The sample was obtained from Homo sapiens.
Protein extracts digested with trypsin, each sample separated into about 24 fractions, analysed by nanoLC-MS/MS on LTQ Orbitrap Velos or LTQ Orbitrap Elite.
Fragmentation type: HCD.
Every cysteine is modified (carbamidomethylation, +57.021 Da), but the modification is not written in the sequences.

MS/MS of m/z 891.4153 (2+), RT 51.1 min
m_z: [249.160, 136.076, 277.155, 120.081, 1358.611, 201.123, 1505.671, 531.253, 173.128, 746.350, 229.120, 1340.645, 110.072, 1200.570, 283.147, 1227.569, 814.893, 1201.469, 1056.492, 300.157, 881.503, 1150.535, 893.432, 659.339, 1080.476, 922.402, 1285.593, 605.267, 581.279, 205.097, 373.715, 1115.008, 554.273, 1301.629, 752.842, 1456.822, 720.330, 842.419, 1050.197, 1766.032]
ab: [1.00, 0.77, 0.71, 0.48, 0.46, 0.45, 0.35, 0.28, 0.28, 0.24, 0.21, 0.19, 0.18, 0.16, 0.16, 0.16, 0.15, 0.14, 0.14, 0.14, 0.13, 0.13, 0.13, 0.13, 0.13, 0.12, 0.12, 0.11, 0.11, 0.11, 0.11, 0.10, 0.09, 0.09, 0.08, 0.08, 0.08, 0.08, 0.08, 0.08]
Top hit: LYFGTSGYFSQHDLF
Chance of being right: 90%
PTMs: none; Monoisotopic mass: 1780.8097 Da; Mass error: +3.6 ppm; Bond coverage: 6 of 14; Measured neutral mass: 1780.816 Da; Residues whose order the peaks leave open: L1-Y2, G4-G7, S10-Q11, H12-F15
Identified fragments: 110.07: immonium H, 120.08: immonium F, 136.08: immonium Y, 201.12: int. DL-CO, 205.10: int. FG, 229.12: int. DL, 249.16: a2, 277.16: b2, 531.25: y4, 746.35: y6, 893.43: y7, 1056.49: y8, 1358.61: y12, 1505.67: y13